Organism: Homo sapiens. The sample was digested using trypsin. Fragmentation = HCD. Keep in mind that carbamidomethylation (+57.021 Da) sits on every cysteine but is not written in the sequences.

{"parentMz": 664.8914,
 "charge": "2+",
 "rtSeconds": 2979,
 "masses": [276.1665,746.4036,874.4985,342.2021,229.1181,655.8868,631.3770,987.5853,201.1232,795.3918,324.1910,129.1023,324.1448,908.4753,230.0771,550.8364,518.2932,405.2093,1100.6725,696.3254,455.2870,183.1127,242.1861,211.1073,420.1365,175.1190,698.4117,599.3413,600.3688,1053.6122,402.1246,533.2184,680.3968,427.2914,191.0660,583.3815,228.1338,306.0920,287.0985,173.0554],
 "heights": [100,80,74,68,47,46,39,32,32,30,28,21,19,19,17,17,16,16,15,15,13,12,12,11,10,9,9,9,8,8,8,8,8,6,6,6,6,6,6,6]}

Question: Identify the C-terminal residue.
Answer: R, arginine.

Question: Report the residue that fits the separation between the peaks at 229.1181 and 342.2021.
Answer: The spacing comes out at 113.0840. That corresponds to leucine or isoleucine (L/I), residue mass 113.0841.

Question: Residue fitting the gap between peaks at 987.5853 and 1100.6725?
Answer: A residue mass of 113.0841, that of leucine or isoleucine (L/I), matches the observed gap of 113.0872.

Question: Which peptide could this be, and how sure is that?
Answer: EVLLKDLLETR
ID confidence: confident

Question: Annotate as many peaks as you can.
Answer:
ion	m/z
y1	175.12
a2	201.12
b2-H2O	211.11
b2	229.12
internal LK	242.19
y2	276.17
b3-H2O	324.19
b3	342.20
y3	405.21
a4	427.29
b4	455.29
y4	518.29
y9^2+	550.84
b5	583.38
y10^2+	600.37
y5	631.38
p-H2O^2+	655.89
b6-H2O	680.40
b6	698.41
y6	746.40
y7	874.50
y8	987.59
b9	1053.61
y9	1100.67

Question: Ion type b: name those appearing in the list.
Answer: b2, b3, b4, b5, b6 and b9.

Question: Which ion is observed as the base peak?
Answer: m/z: 276.1665 | Ion: y2 | Description: the last 2 residues (TR), charge 1+

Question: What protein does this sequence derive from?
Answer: Cingulin (CGN, Q9P2M7), residues 463 to 473.